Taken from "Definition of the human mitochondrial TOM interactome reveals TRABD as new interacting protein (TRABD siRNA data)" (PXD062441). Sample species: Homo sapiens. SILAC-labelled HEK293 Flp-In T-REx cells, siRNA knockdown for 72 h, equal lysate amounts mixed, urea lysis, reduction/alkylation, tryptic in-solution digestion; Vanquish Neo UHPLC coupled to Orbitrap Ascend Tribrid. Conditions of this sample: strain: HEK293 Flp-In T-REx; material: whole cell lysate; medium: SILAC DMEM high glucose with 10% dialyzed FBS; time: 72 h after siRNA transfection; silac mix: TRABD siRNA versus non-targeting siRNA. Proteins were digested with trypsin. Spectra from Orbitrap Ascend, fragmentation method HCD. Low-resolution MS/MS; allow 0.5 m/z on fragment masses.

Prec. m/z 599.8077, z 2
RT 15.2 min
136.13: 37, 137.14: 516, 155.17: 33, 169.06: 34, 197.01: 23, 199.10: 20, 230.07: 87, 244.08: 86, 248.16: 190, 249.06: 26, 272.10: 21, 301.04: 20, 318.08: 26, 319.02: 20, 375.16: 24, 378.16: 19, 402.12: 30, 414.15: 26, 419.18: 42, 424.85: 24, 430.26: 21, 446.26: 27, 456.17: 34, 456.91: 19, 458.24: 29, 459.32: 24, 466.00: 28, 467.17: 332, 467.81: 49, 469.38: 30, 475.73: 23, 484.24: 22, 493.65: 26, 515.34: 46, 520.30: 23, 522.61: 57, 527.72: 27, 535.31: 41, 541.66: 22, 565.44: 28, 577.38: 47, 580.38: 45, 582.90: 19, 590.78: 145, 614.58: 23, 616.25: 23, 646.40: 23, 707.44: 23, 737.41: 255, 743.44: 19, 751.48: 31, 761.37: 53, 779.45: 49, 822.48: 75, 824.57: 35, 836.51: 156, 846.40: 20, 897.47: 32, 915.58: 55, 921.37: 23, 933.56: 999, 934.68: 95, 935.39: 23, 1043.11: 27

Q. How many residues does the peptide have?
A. Residues: 10.

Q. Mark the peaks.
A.
  155.17 y1
  520.30 y4
  577.38 y5
  737.41 y6
  836.51 y7
  933.56 y8
  467.17 y8^2
  535.31 y9^2
  137.14 y1-H2O
  915.58 y8-H2O
  248.16 b2-H2O
  590.78 precursor-H2O^2
  136.13 Imm-Y
  934.68 y8 isotope

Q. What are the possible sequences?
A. EK[+8.0142]PVC[+57.0215]GTTYK[+8.0142] (99%)

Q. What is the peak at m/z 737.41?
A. Identity of m/z 737.41: y6 - the last 6 residues (CGTTYK), charge 1+.

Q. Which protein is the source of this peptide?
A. Caprin-1 (CAPRIN1, Q14444), residues 222 to 231.

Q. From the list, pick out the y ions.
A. y1, y4, y5, y6, y7, y8 and y9.

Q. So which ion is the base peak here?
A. m/z 933.56 is due to y8, that is, the last 8 residues (PVCGTTYK), charge 1+.